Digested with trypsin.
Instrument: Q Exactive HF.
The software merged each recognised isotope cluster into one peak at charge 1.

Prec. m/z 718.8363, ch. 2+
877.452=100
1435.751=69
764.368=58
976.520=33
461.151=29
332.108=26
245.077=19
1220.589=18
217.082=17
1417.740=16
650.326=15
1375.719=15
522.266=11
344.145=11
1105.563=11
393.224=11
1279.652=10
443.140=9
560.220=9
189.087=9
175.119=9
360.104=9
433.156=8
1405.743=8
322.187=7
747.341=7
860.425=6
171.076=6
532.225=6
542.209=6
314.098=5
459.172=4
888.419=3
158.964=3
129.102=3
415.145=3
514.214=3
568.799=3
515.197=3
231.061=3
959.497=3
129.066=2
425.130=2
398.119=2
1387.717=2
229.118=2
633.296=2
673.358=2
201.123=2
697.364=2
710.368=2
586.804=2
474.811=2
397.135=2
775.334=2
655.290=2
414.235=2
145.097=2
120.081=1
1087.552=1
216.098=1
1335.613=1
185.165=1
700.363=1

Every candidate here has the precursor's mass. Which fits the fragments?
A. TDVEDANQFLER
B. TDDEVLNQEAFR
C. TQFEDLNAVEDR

Answer: B

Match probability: 0.99
Assigned peaks: y1+ at 175.12, y2+ at 322.19, y3+ at 393.22, y4+ at 522.27, y5+ at 650.33, y6+ at 764.37, y7+ at 877.45, y8+ at 976.52, y9+ at 1105.56, y10+ at 1220.59, y11+ at 1335.61, b2+ at 217.08, b3+ at 332.11, b4+ at 461.15, b5+ at 560.22, y5-NH3+ at 633.30, y6-NH3+ at 747.34, y7-NH3+ at 860.43, y8-NH3+ at 959.50, y9-H2O+ at 1087.55, b3-H2O+ at 314.10, b4-H2O+ at 443.14, b5-H2O+ at 542.21, b6-H2O+ at 655.29, a2+ at 189.09, a4+ at 433.16, a5+ at 532.23, EV-CO internal at 201.12, EV internal at 229.12, DD internal at 231.06, DE internal at 245.08, DEV internal at 344.15, DDE internal at 360.10, DDEV internal at 459.17, Imm-F at 120.08